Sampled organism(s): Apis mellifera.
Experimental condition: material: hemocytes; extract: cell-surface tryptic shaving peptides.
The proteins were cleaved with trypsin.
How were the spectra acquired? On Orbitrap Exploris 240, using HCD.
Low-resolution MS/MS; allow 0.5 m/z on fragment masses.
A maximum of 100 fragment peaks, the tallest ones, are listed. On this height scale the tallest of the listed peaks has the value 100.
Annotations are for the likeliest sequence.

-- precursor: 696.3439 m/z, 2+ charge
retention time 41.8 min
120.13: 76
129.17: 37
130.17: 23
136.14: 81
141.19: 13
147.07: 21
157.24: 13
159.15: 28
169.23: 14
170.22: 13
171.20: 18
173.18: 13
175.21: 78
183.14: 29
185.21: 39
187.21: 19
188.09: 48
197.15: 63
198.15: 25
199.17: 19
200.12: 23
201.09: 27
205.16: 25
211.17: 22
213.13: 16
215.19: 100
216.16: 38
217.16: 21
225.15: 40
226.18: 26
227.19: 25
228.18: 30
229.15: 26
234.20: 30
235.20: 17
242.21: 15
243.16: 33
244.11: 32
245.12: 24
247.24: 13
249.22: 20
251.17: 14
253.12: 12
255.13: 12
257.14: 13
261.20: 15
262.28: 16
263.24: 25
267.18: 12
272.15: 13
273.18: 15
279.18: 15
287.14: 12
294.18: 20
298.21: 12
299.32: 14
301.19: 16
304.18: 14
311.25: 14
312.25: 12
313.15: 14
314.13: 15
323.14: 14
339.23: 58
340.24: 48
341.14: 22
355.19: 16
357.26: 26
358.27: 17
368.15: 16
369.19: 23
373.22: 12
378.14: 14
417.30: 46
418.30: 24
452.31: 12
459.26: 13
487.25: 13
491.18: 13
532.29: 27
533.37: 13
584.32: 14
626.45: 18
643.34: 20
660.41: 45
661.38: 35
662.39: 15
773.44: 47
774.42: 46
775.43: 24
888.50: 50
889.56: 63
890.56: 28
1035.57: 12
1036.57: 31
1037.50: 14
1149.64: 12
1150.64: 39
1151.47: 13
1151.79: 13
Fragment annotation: 175.21 = y1 +R; 304.18 = y2 +E; 417.30 = y3 +L; 532.29 = y4 +D; 660.41 = y5 +Q; 773.44 = y6 +I; 888.50 = y7 +D; 1035.57 = y8 +F; 1149.64 = y9 +N; 243.16 = b2 +EL; 357.26 = b3 +N; 287.14 = y2-NH3; 643.34 = y5-NH3; 225.15 = b2-H2O; 339.23 = b3-H2O; 487.25 = b4-NH3; 215.19 = a2; 120.13 = imm. F
Best candidate: ELNFDIQDLER
Est. probability: 99%
Alternatives: none close
PTMs: none
Calculated monoisotopic mass: 1390.6729 Da
Precursor error: +0.3 ppm
Cleavages seen: 9 of 10
From protein: Phenoloxidase subunit A3 (406155, A0A8U1BYZ9)
Species: Apis mellifera
Termini: one end was not made by the enzyme